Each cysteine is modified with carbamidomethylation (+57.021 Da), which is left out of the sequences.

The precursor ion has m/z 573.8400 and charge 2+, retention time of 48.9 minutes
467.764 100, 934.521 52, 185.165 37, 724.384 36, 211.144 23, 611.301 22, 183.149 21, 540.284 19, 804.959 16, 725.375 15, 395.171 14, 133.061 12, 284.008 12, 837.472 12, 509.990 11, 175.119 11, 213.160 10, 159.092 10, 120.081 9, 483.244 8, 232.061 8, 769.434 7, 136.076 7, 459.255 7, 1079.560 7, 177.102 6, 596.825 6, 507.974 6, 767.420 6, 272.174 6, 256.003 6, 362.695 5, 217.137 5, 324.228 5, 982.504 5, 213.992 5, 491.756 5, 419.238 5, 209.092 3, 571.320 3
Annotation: 175.119 [y1 +R]; 483.244 [y4 +NGH]; 611.301 [y5 +Q]; 724.384 [y6 +I]; 362.695 [y6++]; 837.472 [y7 +L]; 419.238 [y7++]; 934.521 [y8 +P]; 467.764 [y8++]; 213.160 [b2 +VI]; 459.255 [y8-NH3++]; 185.165 [a2]; 183.149 [int IP-CO]; 211.144 [int IP]; 324.228 [int IPL]
Peptide call: VIPLIQNGHR
Match confidence: firm, 99%
Modified residues: none; Formula: C51H87N17O13; Monoisotopic mass: 1145.6669 Da; Precursor mass error: -1.3 ppm; Cleavages seen: 6 of 9; Residues whose order the peaks leave open: V1-I2, N7-H9

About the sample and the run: The sample was obtained from Homo sapiens. These are HCD spectra.